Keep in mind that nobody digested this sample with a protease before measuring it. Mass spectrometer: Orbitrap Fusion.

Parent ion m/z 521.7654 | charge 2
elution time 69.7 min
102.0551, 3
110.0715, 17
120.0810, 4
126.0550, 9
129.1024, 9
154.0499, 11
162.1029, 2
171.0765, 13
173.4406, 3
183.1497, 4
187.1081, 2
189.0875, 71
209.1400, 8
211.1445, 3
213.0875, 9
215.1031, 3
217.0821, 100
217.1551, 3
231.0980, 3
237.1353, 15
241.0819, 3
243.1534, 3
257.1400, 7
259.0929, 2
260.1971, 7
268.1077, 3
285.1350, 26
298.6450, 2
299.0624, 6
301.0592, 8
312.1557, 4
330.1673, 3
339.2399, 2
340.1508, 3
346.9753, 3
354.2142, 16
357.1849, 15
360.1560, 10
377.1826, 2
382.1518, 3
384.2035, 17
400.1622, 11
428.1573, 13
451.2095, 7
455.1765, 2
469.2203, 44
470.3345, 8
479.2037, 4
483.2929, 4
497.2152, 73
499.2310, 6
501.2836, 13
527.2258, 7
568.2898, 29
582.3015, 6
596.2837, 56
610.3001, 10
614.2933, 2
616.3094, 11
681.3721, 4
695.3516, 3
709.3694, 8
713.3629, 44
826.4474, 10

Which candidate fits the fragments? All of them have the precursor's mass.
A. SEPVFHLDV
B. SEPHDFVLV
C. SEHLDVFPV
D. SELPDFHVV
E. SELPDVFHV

Option D. The number of matched b and y ions is 2 for A, 2 for B, 2 for C, 9 for D and 7 for E.

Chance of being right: 99%
Annotation: 217.0821 [b2], 497.2152 [int. PDFH], 189.0875 [a2], 596.2837 [int. PDFHV], 713.3629 [y6], 110.0715 [imm H], 384.2035 [int. FHV], 354.2142 [y3], 357.1849 [y6++], 501.2836 [y4], 400.1622 [int. DFH], 616.3094 [y5], 360.1560 [int. PDF], 826.4474 [y7], 499.2310 [int. DFHV], 312.1557 [b3-H2O], 120.0810 [imm F], 695.3516 [y6-H2O], 102.0551 [imm E], 330.1673 [b3], 217.1551 [y2]